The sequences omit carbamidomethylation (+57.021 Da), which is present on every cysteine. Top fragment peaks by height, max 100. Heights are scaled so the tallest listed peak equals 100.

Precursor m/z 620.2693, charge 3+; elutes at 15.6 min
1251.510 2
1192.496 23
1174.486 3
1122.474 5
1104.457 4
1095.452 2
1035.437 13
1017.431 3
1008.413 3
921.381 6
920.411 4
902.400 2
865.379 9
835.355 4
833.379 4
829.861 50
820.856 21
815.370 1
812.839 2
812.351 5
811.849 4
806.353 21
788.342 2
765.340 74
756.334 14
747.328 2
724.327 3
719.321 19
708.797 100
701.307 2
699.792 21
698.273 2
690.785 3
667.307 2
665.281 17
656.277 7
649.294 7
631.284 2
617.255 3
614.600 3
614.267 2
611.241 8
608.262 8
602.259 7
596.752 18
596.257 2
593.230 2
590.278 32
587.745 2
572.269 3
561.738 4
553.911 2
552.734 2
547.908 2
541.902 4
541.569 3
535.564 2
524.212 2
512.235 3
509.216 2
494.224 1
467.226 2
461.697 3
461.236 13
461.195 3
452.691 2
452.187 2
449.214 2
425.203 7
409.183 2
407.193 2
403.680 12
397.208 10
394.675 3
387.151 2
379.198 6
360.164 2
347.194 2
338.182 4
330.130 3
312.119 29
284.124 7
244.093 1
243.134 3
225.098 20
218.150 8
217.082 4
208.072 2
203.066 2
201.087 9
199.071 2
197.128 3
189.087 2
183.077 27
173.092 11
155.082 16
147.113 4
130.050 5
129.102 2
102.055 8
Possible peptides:
- EAELSHPSSDSEENEAK: 99%
Mods: none; Theoretical neutral mass: 1857.7864 Da; Error: -0.2 ppm
Peak labels: y13^2+ at 708.797, y14^2+ at 765.340, y15^2+ at 829.861, y5 at 590.278, b3-H2O at 312.119, b2-H2O at 183.077, y11 at 1192.496, y15-H2O^2+ at 820.856, y7 at 806.353, b13^2+ at 699.792, internal SH at 225.098, y6 at 719.321, y11^2+ at 596.752, y12^2+ at 665.281, y14-H2O^2+ at 756.334, b10-H2O at 1035.437, y4 at 461.236, y7^2+ at 403.680, a2 at 173.092, b2 at 201.087, y16^2+ at 865.379, y2 at 218.150, a1 at 102.055, b4-H2O at 425.203, b6-H2O at 649.294, y12-H2O^2+ at 656.277, y8 at 921.381, b11-H2O at 1122.474, b11-H2O^2+ at 561.738, internal LSH at 338.182, y1 at 147.113, internal SE at 217.082, b9-H2O at 920.411, b8-H2O at 833.379, b5-H2O at 512.235, y9 at 1008.413, b3 at 330.130, y7-H2O^2+ at 394.675, b13-H2O^2+ at 690.785, y5-H2O at 572.269, internal EL at 243.134, y8^2+ iso1 at 461.697, y11-H2O at 1174.486, y8^2+ at 461.195, p-NH3^3+ at 614.600, internal SE-H2O at 199.071, y6-H2O at 701.307, y11-H2O^2+ at 587.745, internal PSSD at 387.151, internal SD at 203.066, b12-H2O at 1251.510, internal SE-CO at 189.087, y6^2+ at 360.164, y7-H2O at 788.342, p-H2O^3+ at 614.267, y10 at 1095.452, y1-H2O at 129.102, y3 at 347.194, y8-H2O^2+ at 452.187, internal ELSH at 467.226, internal SHPS at 409.183, b6 at 667.307, internal EN at 244.093

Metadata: Sample conditions: run type: standard. The technique used to fragment the peptides was HCD. The peptides are synthetic standards.